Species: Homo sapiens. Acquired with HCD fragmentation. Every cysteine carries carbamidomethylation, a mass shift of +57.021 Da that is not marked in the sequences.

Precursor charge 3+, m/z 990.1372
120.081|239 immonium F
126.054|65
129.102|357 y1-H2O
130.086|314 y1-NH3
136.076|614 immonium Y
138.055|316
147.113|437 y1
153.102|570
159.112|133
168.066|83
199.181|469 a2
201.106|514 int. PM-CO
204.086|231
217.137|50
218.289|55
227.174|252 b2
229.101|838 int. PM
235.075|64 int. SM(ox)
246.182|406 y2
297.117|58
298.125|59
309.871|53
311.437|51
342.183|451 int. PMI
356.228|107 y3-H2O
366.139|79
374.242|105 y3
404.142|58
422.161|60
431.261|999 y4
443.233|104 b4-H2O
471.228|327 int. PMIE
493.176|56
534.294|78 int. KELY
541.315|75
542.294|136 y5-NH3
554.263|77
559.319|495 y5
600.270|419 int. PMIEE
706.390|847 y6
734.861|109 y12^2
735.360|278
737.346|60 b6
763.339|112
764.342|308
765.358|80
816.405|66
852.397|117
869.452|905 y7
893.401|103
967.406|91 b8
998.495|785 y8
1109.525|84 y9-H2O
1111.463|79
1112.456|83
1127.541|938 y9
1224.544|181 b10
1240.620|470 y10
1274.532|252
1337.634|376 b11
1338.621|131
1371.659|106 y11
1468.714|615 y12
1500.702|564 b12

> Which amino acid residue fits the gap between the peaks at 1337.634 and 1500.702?
The residue mass of tyrosine (Y) is 163.063, which matches the gap of 163.068.

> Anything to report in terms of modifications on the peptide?
Yes. Modification(s): oxidation on M4.

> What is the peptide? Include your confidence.
IISM(ox)FEDDKELYPMIEEYFQGQVK
Match confidence: 99%
Runners-up: none close

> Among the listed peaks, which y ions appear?
y1, y2, y3, y4, y5, y6, y7, y8, y9, y10, y11 and y12.

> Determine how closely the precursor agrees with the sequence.
A theoretical m/z of 990.1380 puts the error at -0.8 ppm.

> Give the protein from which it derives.
Glutamyl aminopeptidase (ENPEP, Q07075), residues 702 to 725.

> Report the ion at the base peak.
The signal at m/z 431.261 corresponds to y4, namely the last 4 residues (GQVK), charge 1+.